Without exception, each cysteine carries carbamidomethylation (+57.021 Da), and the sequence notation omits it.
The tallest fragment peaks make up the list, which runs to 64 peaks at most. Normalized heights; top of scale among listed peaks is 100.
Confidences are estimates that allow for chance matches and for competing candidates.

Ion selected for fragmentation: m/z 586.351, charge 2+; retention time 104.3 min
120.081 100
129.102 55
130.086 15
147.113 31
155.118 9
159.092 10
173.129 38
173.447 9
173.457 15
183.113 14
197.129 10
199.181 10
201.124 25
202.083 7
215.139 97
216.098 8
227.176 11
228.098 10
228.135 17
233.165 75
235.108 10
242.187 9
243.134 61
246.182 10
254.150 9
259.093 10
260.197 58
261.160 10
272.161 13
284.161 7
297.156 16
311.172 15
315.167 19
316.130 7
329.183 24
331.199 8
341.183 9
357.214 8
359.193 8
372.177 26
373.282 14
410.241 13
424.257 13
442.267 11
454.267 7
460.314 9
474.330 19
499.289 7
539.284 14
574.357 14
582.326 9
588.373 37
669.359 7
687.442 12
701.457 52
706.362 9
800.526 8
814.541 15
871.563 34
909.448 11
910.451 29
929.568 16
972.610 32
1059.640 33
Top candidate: LEELLNSIKI
Conf.: secure, 99%
Alternatives: n/a
Modifications: none | Molecular formula: C53H94N12O17 | Calculated monoisotopic mass: 1170.6860 Da | Explained intensity: 27% | Bonds covered: 7 of 9 | Organism: Fusobacterium nucleatum | Precursor neutral mass: 1170.687 Da | Order not shown by the fragments: L1-E2, K9-I10
Peaks accounted for:
120.081 100 unknown
129.102 55 unknown
130.086 15 unknown
147.113 31 unknown
155.118 9 unknown
159.092 10 unknown
173.129 38 unknown
173.447 9 unknown
173.457 15 unknown
183.113 14 unknown
197.129 10 unknown
199.181 10 unknown
201.124 25 unknown
202.083 7 unknown
215.139 97 a2
216.098 8 unknown
227.176 11 unknown
228.098 10 unknown
228.135 17 unknown
233.165 75 unknown
235.108 10 unknown
242.187 9 y2-H2O
243.134 61 b2
246.182 10 unknown
254.150 9 unknown
259.093 10 unknown
260.197 58 y2
261.160 10 unknown
272.161 13 unknown
284.161 7 unknown
297.156 16 internal-LNS-H2O
311.172 15 unknown
315.167 19 internal-LNS
316.130 7 unknown
329.183 24 unknown
331.199 8 unknown
341.183 9 unknown
357.214 8 unknown
359.193 8 unknown
372.177 26 b3
373.282 14 y3
410.241 13 unknown
424.257 13 unknown
442.267 11 unknown
454.267 7 unknown
460.314 9 y4
474.330 19 unknown
499.289 7 unknown
539.284 14 unknown
574.357 14 y5
582.326 9 unknown
588.373 37 unknown
669.359 7 unknown
687.442 12 y6
701.457 52 unknown
706.362 9 unknown
800.526 8 y7
814.541 15 unknown
871.563 34 unknown
909.448 11 unknown
910.451 29 unknown
929.568 16 y8
972.610 32 unknown
1059.640 33 unknown
Probable second peptide in the scan: ISTGLLNTILK, charge 2, m/z 586.87; its peaks: y1 at 147.113, b2 at 201.124, b4 at 359.193, y4 at 474.330, y5 at 588.373, y6 at 701.457, y7 at 814.541, y8 at 871.563, y9 at 972.610, y10 at 1059.640

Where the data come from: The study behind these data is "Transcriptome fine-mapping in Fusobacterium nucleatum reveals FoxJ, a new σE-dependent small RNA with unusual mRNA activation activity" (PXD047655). The analysed material came from Fusobacterium nucleatum subsp. nucleatum ATCC 23726. Sample details: strain: ATCC 23726; material: cells; genome: NZ_CP028109.1. For digestion, trypsin was used. Measured on Orbitrap Fusion (HCD).